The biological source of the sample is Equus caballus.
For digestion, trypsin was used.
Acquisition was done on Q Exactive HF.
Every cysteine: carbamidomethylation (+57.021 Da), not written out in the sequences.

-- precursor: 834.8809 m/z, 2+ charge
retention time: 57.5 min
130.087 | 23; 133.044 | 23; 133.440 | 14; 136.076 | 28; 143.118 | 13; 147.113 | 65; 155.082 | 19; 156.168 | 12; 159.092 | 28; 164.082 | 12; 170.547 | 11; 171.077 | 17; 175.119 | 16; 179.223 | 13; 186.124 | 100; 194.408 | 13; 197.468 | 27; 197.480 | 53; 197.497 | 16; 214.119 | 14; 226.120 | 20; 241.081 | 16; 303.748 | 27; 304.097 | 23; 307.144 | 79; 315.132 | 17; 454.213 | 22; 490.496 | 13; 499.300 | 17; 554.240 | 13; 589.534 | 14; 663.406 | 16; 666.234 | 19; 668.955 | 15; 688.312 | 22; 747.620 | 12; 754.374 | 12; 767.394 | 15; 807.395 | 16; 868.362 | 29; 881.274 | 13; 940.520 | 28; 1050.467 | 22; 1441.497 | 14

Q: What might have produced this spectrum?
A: N(+0.98)GMLHGEQISFFCK - 0.95

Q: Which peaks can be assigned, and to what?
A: 130.087 (y1-NH3); 133.044 (Imm-C(cam)); 147.113 (y1); 304.097 (b3); 307.144 (y2); 315.132 (internal GEQ); 454.213 (y3); 554.240 (b5); 688.312 (y5); 868.362 (b8); 1050.467 (b10-H2O)

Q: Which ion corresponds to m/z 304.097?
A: Peak at m/z 304.097, assigned b3: the first 3 residues (NGM), charge 1+.

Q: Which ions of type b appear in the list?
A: b3, b5 and b8.

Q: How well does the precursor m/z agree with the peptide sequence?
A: +2.2 ppm, based on a calculated m/z of 834.8791.

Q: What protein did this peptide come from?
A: Beta-2-glycoprotein 1 (APOH, F6Z041), residues 288 to 301.